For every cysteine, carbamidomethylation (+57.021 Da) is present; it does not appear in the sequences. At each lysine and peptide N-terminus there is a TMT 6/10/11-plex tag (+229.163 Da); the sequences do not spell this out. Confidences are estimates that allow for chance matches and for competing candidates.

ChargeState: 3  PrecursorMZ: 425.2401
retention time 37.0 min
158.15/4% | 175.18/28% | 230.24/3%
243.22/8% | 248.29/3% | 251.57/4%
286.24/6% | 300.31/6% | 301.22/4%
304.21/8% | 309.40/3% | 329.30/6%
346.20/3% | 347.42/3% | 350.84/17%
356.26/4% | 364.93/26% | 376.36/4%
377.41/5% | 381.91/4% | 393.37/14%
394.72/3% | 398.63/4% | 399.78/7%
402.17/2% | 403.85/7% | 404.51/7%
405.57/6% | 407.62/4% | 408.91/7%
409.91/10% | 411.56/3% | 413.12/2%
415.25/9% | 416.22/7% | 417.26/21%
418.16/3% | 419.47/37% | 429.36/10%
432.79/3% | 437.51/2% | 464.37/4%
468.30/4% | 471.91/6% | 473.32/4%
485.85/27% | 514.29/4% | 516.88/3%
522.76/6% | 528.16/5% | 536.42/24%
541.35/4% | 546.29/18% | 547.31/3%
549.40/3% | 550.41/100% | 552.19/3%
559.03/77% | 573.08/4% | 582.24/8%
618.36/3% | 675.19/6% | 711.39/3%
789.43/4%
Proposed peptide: VRNEELER [99%]
Modifications: only the fixed ones
Theoretical neutral mass: 1272.6989 Da
Bond coverage: 6 of 7
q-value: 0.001
Species: Paratrimastix pyriformis
Residues the ladder does not order: N3-E4
Ion assignments:
158.15/4% ? | 175.18/28% y1 | 230.24/3% ?
243.22/8% b2^2+ | 248.29/3% ? | 251.57/4% ?
286.24/6% ? | 300.31/6% ? | 301.22/4% ?
304.21/8% y2 | 309.40/3% ? | 329.30/6% b1
346.20/3% ? | 347.42/3% ? | 350.84/17% ?
356.26/4% ? | 364.93/26% b4^2+ | 376.36/4% ?
377.41/5% ? | 381.91/4% ? | 393.37/14% ?
394.72/3% ? | 398.63/4% ? | 399.78/7% ?
402.17/2% ? | 403.85/7% ? | 404.51/7% ?
405.57/6% ? | 407.62/4% ? | 408.91/7% ?
409.91/10% ? | 411.56/3% ? | 413.12/2% ?
415.25/9% ? | 416.22/7% ? | 417.26/21% y3
418.16/3% y3 M+1 | 419.47/37% prec-H2O^3+ | 429.36/10% b5^2+
432.79/3% ? | 437.51/2% ? | 464.37/4% ?
468.30/4% ? | 471.91/6% ? | 473.32/4% ?
485.85/27% b6^2+ | 514.29/4% ? | 516.88/3% ?
522.76/6% ? | 528.16/5% ? | 536.42/24% ?
541.35/4% ? | 546.29/18% y4 | 547.31/3% y4 M+1
549.40/3% ? | 550.41/100% b7^2+ | 552.19/3% ?
559.03/77% ? | 573.08/4% ? | 582.24/8% ?
618.36/3% ? | 675.19/6% ? | 711.39/3% ?
789.43/4% y6

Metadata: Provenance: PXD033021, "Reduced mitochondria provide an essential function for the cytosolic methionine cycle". Source species: Paratrimastix pyriformis. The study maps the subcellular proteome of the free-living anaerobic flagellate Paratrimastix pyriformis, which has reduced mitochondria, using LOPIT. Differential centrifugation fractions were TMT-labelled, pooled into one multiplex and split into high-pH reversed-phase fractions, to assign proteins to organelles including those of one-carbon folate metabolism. The proteins underwent trypsin digestion. Fragmentation was carried out by CID, with Orbitrap Fusion as the instrument. Fragment masses are of low resolution, good to about 0.5 m/z.